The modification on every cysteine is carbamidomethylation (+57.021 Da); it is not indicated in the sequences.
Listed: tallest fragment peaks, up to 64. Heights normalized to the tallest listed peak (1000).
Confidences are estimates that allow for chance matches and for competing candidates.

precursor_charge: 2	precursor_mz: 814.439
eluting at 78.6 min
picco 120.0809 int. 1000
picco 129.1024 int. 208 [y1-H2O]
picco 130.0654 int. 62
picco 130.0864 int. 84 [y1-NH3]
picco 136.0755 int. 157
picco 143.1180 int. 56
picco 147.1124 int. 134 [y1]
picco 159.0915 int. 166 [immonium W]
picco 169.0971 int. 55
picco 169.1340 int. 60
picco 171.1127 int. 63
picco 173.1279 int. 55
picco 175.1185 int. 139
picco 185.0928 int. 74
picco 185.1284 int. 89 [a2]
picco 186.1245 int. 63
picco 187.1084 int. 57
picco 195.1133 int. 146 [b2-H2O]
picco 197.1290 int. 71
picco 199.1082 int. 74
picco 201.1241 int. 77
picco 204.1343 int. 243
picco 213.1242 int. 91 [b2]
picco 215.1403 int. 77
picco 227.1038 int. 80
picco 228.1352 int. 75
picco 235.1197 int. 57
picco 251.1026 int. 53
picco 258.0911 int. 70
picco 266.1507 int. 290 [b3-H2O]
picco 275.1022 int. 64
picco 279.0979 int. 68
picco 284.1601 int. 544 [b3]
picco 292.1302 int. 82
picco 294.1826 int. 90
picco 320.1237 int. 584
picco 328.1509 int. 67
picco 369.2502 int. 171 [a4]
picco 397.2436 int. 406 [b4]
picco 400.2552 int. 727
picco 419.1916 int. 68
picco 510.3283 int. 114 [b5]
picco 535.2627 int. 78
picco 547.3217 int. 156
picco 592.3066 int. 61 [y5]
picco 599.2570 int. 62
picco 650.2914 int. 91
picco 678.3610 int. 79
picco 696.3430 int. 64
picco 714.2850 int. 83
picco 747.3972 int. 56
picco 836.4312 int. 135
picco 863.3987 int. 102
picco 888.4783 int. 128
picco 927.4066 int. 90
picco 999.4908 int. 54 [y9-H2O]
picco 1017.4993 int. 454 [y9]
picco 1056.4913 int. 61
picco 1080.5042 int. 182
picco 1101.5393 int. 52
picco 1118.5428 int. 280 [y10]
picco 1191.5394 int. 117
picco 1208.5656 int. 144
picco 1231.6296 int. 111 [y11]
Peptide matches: {"[+26.0157]-VSALLTPAEQTGTWK": "90%"}
Monoisotopic mass: 1626.8617 Da
Backbone bonds with an ion: 7 of 14
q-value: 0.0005
Source protein: Apolipoprotein B-100 (APOB, P04114)
Residues: 1968-1982
Neutral mass: 1626.863 Da
Residues the ladder does not order: V1-S2, P7-Q10, T11-W14

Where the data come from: Sample: Homo sapiens. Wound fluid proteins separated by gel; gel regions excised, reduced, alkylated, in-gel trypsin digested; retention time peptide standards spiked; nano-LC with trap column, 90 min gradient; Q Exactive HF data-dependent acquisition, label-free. Experimental condition: material: wound fluid; clinical group: fingertip amputation wound; treatment: silicone finger cap. The proteins were cleaved with trypsin. Acquisition was done on Q Exactive HF.